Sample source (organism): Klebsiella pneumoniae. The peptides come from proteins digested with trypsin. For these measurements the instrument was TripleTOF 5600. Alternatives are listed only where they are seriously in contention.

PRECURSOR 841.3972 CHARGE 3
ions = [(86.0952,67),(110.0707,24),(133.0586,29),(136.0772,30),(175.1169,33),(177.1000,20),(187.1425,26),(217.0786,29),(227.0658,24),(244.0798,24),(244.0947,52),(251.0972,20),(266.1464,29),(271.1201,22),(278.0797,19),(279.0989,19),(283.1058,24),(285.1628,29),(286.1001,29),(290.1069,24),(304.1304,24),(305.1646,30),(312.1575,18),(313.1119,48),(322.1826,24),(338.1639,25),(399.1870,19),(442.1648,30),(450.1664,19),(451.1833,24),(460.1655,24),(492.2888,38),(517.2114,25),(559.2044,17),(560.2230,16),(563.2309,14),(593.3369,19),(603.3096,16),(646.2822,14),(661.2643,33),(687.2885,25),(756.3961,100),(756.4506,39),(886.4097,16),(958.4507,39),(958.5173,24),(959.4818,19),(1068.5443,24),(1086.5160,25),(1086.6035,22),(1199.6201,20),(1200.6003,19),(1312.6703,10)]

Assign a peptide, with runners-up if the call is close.
DQSEIGNYDSTLLQSDYTGLFR
Posterior probability: 0.99
Lower-ranked matches: n/a

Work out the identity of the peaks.
86.0952 is L/I immonium; 136.0772 is Y immonium; 175.1169 is y1; 217.0786 is internal SE; 227.0658 is b2-NH3; 244.0947 is b2; 305.1646 is y2-NH3; 313.1119 is b3-H2O; 322.1826 is y2; 442.1648 is b4-H2O; 460.1655 is b4; 492.2888 is y4; 593.3369 is y5; 756.3961 is y6; 958.4507 is y8; 1086.5160 is y9; 1199.6201 is y10; 1312.6703 is y11

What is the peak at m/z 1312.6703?
m/z 1312.6703 = y11; the last 11 residues (LLQSDYTGLFR), charge 1+.

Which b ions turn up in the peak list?
b2 and b4.

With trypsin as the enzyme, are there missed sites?
None.

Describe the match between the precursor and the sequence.
We calculate m/z 841.3942, so the error is +3.5 ppm.